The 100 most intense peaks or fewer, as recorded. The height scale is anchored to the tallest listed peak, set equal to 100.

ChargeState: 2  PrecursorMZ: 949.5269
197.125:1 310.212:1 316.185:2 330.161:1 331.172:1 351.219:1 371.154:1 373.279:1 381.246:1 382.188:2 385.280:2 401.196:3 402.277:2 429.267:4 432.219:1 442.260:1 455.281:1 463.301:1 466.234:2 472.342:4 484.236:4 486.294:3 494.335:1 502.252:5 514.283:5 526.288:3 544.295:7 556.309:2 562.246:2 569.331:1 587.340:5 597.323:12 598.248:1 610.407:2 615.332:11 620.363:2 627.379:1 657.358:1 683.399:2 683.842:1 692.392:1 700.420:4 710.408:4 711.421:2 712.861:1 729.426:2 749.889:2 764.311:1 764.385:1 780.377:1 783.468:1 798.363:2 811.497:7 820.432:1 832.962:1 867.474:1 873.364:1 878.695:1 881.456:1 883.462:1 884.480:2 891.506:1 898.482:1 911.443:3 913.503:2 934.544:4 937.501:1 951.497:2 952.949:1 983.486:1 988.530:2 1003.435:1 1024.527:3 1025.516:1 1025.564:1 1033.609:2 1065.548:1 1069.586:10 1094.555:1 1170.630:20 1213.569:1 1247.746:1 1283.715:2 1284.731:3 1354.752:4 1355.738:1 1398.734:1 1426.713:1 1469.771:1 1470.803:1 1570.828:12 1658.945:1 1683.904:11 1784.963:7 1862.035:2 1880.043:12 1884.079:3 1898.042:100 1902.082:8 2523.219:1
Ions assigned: y3 +IIK 373.279; y4 +V 472.342; y7 +TTH 811.497; y9 +EE 1069.586; y10 +T 1170.630; y11 +I 1283.715; y12 +A 1354.752; y13 +D 1469.771; y14 +T 1570.828; y15 +L 1683.904; y16 +T 1784.963; b4 429.267; b5 +D 544.295; b6 +A 615.332; b13 1426.713; y16-NH3²⁺ 884.480; b2-H2O 197.125; b3-H2O 310.212; b5-H2O 526.288; b6-H2O 597.323; b7-H2O 710.408; b16-H2O²⁺ 867.474; a6 587.340; prec 1898.042; internal-TLT 316.185; internal-HVII 463.301
Likeliest peptide: LTLTDAITEETTHVIIK (prob. 99%)
Chemical formula: C84H144N20O29; Mass error: -0.8 ppm; Bonds covered: 11 of 16; Protein: Breast cancer type 1 susceptibility protein homolog (Brca1, P48754); Taxon: Mus musculus; Measured neutral mass: 1897.039 Da; Order taken from the database: T11-H13, I15-K17

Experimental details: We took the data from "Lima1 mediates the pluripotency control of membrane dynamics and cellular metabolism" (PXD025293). The biological source of the sample is Mus musculus. Conditions of this sample: treatment: proximity-dependent biotinylation of Lima1 interactors; extract: anti-biotin antibody enrichment of biotinylated peptides. Digestion enzyme: trypsin. MS used: timsTOF Pro. The software merged each recognised isotope cluster into one peak at charge 1.